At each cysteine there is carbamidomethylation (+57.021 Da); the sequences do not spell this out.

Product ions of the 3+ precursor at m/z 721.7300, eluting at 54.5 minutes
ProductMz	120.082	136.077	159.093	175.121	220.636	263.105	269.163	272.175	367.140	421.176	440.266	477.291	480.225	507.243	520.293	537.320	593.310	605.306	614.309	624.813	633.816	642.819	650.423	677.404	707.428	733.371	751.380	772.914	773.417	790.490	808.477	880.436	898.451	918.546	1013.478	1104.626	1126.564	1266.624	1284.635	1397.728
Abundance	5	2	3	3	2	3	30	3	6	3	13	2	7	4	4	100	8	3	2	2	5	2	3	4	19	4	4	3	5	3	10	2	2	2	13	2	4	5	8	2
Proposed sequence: TKDNHLLGTFDLTGIPPAPR - probable
Modifications: none | Elemental formula: C97H155N27O29 | Error: +9.1 ppm | Share of listed intensity explained: 68% | Source protein: Endoplasmic reticulum chaperone BiP (HSPA5, P11021) | Protein positions: 473-492 | Organism: Homo sapiens | Order not fixed by the main ion series: T1-L12, G14-I15, P17-A18
Assignments:
| m/z | ion |
|---|---|
| 537.320 | y5 |
| 269.163 | y5++ |
| 707.428 | y7 |
| 440.266 | y4 |
| 808.477 | y8 |
| 480.225 | int DNHL |
| 367.140 | int DNH |
| 120.082 | F immonium |
| 520.293 | y5-NH3 |
| 263.105 | int FD |
| 272.175 | y2 |
| 421.176 | int GTFD |
| 175.121 | y1 |
| 220.636 | y4++ |

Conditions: organism=Homo sapiens. Ions fragmented via HCD.